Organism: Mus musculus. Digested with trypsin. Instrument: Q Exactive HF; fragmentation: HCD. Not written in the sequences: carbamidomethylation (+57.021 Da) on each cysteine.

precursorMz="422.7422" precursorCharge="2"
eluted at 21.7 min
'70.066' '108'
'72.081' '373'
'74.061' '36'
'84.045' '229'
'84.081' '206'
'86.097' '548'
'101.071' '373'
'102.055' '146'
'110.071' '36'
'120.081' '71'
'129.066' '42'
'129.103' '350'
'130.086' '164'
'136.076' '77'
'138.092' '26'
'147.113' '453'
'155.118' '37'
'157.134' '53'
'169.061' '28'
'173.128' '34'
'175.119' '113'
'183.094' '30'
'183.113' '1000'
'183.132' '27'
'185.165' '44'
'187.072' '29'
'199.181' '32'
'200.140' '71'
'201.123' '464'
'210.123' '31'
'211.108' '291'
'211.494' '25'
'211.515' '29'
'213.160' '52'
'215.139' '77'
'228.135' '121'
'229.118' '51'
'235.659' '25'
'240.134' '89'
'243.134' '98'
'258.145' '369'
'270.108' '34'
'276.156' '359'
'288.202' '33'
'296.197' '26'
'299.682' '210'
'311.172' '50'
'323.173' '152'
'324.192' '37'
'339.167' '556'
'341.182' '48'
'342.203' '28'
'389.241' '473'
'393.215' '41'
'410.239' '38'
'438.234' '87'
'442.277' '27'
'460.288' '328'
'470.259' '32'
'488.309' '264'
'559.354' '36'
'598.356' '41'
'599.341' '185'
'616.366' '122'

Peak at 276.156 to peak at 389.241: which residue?
The distance between the peaks is 113.085, which fits the residue mass of leucine or isoleucine (L/I), 113.084.

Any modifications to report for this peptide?
Negative.

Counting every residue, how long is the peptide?
Peptide length = 7 residues.

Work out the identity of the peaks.
y1 +K at 147.113; y2 +E at 276.156; y3 +I at 389.241; y4 +V at 488.309; y5 +Q at 616.366; b2 +EV at 229.118; y1-H2O at 129.103; y1-NH3 at 130.086; y2-H2O at 258.145; y5-H2O at 598.356; y5-NH3 at 599.341; y5-H2O^2 at 299.682; b2-H2O at 211.108; b3-H2O at 339.167; b4-H2O at 438.234; a1 at 102.055; a2 at 201.123; internal-VI-CO at 185.165; internal-VQ-CO at 200.140; internal-VI at 213.160; internal-IE-CO at 215.139; internal-VQ at 228.135; internal-IE at 243.134; internal-VIE-H2O at 324.192; internal-VIE at 342.203; internal-QVIE at 470.259; imm V at 72.081; imm E-H2O at 84.045; imm K-NH3 at 84.081; imm L/I at 86.097; imm Q at 101.071

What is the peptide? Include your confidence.
* EVQVIEK 99%

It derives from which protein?
Titin (Ttn, A2ASS6), residues 3161 to 3167.

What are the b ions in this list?
b2.

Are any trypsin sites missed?
It has none.

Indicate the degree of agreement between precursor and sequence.
The calculated value is m/z 422.7424, and the resulting error is -0.4 ppm.